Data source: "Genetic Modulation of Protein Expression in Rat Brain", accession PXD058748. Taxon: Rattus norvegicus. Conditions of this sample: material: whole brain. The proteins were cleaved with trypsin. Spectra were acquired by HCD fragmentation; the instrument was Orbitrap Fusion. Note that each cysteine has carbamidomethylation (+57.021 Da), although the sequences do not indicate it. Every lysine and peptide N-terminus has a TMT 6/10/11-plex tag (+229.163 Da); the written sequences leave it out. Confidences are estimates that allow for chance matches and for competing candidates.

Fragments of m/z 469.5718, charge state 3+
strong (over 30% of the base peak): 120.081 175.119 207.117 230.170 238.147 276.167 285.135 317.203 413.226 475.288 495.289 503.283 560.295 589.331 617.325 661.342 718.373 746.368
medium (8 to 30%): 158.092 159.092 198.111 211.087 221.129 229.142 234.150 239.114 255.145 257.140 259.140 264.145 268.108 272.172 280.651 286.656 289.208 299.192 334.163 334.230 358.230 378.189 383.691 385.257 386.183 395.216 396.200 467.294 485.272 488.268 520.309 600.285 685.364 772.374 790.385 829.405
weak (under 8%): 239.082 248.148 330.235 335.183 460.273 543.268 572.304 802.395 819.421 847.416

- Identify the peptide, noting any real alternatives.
  SWNETFHTR
ID confidence: firm, 99%

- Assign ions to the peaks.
  175.119: y1; 276.167: y2; 413.226: y3; 207.117: y3^2; 560.295: y4; 280.651: y4^2; 661.342: y5; 790.385: y6; 317.203: b1; 503.283: b2; 617.325: b3; 746.368: b4; 847.416: b5; 158.092: y1-NH3; 259.140: y2-NH3; 395.216: y3-H2O; 396.200: y3-NH3; 198.111: y3-H2O^2; 543.268: y4-NH3; 772.374: y6-H2O; 485.272: b2-H2O; 829.405: b5-H2O; 289.208: a1; 475.288: a2; 589.331: a3; 718.373: a4; 819.421: a5; 239.114: HT internal; 257.140: FH-CO internal; 285.135: FH internal; 386.183: TFH internal; 120.081: immonium F; 159.092: immonium W; 230.170: intact tag

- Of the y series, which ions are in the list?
  y1, y2, y3, y4, y5 and y6.

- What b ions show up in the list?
  b1, b2, b3, b4 and b5.

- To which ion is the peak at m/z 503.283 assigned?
  m/z 503.283, ion b2, the first 2 residues (SW), charge 1+.

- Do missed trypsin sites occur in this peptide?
  There are none.